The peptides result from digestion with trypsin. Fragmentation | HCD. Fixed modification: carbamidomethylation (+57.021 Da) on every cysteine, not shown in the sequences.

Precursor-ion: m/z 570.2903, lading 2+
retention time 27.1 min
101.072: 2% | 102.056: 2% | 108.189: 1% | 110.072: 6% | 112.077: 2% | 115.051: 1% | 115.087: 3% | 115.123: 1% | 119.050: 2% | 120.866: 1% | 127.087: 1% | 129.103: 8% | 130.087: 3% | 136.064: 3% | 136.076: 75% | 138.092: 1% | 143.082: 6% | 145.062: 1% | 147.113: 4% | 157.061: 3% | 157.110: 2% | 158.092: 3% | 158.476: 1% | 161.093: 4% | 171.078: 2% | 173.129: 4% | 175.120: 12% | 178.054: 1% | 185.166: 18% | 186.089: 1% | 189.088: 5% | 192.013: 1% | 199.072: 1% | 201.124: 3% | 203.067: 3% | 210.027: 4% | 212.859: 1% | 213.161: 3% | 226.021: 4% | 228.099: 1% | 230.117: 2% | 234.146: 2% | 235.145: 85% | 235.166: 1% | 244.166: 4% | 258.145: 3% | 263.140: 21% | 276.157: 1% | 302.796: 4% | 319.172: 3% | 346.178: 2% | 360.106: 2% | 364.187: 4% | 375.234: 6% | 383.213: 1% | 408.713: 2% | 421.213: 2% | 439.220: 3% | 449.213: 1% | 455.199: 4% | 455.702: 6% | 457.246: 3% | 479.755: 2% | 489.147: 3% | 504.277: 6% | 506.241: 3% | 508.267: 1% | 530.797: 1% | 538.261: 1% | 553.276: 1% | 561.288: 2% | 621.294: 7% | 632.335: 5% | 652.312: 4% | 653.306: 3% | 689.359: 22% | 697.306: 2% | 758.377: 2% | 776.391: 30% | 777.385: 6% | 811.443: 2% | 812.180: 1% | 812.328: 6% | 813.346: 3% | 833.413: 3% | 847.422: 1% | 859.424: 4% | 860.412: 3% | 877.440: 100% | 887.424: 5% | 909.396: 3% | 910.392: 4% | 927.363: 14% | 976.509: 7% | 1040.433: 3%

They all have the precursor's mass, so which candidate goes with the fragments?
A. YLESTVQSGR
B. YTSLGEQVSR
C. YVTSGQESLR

YVTSGQESLR, option C.

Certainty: 99%
Annotated peaks:
175.120,y(1) +R
375.234,y(3) +SL
504.277,y(4) +E
632.335,y(5) +Q
689.359,y(6) +G
776.391,y(7) +S
877.440,y(8) +T
439.220,y(8)^2+
976.509,y(9) +V
263.140,b(2) +YV
364.187,b(3) +T
157.110,y(1)-18
158.092,y(1)-17
758.377,y(7)-18
859.424,y(8)-18
860.412,y(8)-17
479.755,y(9)-18^2+
346.178,b(3)-18
235.145,a(2)
561.288,p-18^2+
145.062,SG internal
161.093,TS-28 internal
171.078,TS-18 internal
173.129,VT-28 internal
186.089,GQ internal
189.088,TS internal
201.124,VT internal
101.072,imm(Q)
102.056,imm(E)
136.076,imm(Y)